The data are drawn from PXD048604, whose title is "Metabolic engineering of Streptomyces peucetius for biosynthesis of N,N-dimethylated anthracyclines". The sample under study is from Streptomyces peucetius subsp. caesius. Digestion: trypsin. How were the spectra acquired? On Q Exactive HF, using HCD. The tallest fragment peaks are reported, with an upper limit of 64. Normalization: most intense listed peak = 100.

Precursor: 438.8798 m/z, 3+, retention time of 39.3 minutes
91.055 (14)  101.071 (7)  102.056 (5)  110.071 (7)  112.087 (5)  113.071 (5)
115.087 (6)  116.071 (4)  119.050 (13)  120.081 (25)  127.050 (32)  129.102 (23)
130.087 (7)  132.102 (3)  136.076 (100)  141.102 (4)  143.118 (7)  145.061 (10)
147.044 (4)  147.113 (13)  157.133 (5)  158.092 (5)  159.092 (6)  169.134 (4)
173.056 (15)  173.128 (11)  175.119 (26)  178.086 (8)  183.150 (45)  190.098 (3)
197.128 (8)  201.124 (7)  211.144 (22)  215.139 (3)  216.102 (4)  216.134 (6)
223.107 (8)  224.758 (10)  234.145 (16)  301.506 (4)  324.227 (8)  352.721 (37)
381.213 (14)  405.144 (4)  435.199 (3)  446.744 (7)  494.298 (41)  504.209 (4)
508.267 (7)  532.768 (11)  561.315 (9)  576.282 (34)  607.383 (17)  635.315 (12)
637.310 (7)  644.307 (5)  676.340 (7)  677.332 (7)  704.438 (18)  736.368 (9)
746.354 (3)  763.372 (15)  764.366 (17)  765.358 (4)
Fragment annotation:
  175.119 y1 +R
  508.267 y3 +WF
  637.310 y4 +E
  446.744 y6^2 +RV
  532.768 y8^2 +GD
  576.282 y9^2 +S
  158.092 y1-17
  405.144 b4-18
  223.107 a2
  102.056 Imm-E
  112.087 Imm-R-17
  120.081 Imm-F
  136.076 Imm-Y
  159.092 Imm-W
Sequences that fit:
#1 YSGDRVEWFR [99%]
Calculated mass: 1313.6153 Da
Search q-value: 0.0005
Protein's organism: Streptomyces peucetius
Residues the ladder does not order: G3-D4, R5-V6, W8-F9
Likely also present: GDPILFSK, charge 2, m/z 438.75; its peaks: y1 147.113, b2 173.056, y2 234.145, y3 381.213, y4 494.298, y5 607.383, y6 704.438